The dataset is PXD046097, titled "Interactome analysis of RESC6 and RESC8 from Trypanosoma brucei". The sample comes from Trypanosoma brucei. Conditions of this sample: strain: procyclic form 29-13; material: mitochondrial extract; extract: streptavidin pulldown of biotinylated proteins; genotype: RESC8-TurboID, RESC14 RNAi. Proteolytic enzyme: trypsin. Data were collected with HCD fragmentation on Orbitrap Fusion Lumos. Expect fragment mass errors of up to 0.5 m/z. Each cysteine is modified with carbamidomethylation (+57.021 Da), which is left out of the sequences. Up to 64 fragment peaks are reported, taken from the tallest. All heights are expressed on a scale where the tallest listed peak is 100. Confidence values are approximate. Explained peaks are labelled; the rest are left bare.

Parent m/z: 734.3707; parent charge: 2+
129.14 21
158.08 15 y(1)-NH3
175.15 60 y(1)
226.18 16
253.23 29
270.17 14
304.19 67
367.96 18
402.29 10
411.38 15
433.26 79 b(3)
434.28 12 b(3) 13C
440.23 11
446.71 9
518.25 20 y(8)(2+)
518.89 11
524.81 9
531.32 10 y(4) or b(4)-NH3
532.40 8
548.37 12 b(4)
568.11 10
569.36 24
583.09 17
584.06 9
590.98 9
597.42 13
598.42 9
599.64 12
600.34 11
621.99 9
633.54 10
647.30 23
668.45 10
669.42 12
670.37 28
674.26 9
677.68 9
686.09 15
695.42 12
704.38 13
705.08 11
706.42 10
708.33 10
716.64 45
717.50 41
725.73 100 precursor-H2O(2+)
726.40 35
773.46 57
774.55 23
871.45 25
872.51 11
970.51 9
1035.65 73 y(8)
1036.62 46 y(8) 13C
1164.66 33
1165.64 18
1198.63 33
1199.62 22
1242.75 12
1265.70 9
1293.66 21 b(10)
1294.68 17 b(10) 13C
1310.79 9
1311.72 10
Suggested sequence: ERFDLM(ox)ESLRR [40%]; or IRYMSQDGTIQR [5%]
Measured neutral mass: 1466.727 Da